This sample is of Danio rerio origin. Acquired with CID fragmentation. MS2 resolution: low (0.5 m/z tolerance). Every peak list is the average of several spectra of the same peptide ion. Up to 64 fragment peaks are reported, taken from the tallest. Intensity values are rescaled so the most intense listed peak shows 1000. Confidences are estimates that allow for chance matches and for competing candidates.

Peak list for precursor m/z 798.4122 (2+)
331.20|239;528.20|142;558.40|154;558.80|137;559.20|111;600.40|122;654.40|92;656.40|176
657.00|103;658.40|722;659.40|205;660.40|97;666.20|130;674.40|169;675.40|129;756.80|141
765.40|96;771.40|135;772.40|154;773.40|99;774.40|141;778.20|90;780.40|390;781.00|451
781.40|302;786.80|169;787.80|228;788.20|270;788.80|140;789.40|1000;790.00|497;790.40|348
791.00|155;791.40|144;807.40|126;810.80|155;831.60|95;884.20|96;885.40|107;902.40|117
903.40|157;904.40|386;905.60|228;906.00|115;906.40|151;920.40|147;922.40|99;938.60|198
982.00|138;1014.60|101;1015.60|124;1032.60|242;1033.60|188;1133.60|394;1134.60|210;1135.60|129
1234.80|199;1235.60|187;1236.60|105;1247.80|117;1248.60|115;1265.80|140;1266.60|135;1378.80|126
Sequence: FTLTTQDMPMVLAK
Certainty: 99%
Modified residues: none
Theoretical neutral mass: 1594.8099 Da
Explained intensity: 33%
Residues the ladder does not order: F1-L3, P9-V11, A13-K14
What each peak is:
y3 331.20
y6 658.40
y6 isotope 659.40
b6-H2O or y12++ 674.40
y7-NH3 772.40
y7-NH3 isotope 773.40
b7 807.40
y8 904.40
y8 isotope 905.60
b8-H2O 920.40
b8 938.60
y9 1032.60
y9 isotope 1033.60
y10 1133.60
y10 isotope 1134.60
y11 1234.80
b11 1265.80
b12 1378.80